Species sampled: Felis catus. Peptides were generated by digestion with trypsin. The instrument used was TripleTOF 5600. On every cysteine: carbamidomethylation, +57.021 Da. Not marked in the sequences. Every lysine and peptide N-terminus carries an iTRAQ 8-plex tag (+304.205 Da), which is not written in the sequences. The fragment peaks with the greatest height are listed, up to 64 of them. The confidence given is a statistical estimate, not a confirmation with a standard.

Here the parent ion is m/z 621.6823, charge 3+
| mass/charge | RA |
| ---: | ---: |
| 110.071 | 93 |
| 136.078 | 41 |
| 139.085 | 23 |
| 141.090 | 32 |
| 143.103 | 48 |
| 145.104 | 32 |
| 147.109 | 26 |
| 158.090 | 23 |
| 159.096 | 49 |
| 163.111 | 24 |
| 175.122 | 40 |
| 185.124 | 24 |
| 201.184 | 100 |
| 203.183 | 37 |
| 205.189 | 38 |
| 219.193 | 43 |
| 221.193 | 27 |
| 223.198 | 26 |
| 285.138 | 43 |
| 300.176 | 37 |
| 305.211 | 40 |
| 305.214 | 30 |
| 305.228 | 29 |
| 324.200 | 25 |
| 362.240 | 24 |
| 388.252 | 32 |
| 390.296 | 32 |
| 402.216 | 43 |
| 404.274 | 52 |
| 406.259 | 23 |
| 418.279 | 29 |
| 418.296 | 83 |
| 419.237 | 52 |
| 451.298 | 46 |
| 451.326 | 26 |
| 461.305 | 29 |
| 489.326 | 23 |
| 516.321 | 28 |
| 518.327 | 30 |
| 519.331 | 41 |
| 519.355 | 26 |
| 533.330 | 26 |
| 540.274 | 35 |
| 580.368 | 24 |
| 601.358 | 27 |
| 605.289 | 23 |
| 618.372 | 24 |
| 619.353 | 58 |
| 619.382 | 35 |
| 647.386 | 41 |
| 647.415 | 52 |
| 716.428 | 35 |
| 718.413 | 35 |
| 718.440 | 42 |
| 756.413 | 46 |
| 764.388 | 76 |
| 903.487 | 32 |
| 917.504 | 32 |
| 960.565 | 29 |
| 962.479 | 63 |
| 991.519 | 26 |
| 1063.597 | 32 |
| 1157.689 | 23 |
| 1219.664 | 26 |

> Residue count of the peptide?
13 residues in total.

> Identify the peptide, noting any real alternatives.
TLQALEFHTVPFR
Confidence: 0.99

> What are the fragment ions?
110.071 (immonium H), 158.090 (y1-NH3), 175.122 (y1), 305.211 (cleaved tag), 402.216 (y3-NH3), 406.259 (b1), 419.237 (y3), 519.355 (b2), 619.353 (y5), 647.415 (b3), 718.440 (b4), 756.413 (y6), 903.487 (y7), 960.565 (b6)

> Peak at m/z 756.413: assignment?
That peak, m/z 756.413, is y6: the last 6 residues (HTVPFR), charge 1+.

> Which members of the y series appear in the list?
y1, y3, y5, y6 and y7.

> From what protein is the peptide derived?
Galectin-3-binding protein (LGALS3BP, A0ABI7Y9R3), residues 379 to 391.